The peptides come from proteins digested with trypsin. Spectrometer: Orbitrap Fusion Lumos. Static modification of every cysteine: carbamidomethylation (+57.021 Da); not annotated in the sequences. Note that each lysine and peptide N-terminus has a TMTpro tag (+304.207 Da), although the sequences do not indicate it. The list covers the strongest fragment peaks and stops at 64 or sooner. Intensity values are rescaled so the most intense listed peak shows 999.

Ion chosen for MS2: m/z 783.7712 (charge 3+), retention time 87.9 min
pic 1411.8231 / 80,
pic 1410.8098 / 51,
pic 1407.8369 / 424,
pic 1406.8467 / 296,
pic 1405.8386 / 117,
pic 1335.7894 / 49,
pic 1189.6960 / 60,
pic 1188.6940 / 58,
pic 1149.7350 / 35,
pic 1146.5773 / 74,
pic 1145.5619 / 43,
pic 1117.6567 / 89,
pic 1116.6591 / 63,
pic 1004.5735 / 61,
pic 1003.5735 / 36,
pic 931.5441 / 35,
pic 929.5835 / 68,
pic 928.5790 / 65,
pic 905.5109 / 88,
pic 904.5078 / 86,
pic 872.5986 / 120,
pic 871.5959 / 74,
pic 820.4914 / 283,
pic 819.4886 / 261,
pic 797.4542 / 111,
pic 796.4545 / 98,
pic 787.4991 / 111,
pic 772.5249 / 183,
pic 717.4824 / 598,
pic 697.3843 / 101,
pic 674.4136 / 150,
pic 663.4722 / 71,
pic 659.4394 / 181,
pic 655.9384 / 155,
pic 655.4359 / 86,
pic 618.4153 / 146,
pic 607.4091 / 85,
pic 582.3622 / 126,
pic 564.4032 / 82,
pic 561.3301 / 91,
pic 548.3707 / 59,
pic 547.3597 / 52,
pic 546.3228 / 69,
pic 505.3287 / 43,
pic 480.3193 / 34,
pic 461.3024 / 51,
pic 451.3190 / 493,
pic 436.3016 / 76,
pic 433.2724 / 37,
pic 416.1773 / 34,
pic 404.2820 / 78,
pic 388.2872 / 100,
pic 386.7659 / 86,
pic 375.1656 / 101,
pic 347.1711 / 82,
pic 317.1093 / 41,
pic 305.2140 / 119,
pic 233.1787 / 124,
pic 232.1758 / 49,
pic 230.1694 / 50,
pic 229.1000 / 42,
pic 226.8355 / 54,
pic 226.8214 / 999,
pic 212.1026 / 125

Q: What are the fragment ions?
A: 451.3190 is y1 +K; 582.3622 is y2 +M; 697.3843 is y3 +N(deam); 796.4545 is y4 +V; 404.2820 is b1 +V; 505.3287 is b2 +T; 618.4153 is b3 +L; 717.4824 is b4 +V; 928.5790 is b6 +PN; 375.1656 is internal-PNY; 305.2140 is tag ion; 929.5835 is b6 isotope

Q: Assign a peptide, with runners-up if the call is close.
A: VTLVPNYYEAVVN(deam)MK
Probability correct: 99%

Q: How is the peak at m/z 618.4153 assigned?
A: What appears at m/z 618.4153 is b3, namely the first 3 residues (VTL), charge 1+.

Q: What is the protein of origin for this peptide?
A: peptidylprolyl isomerase (ppiD, Q6MRQ5), residues 188 to 202.

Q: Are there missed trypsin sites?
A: No.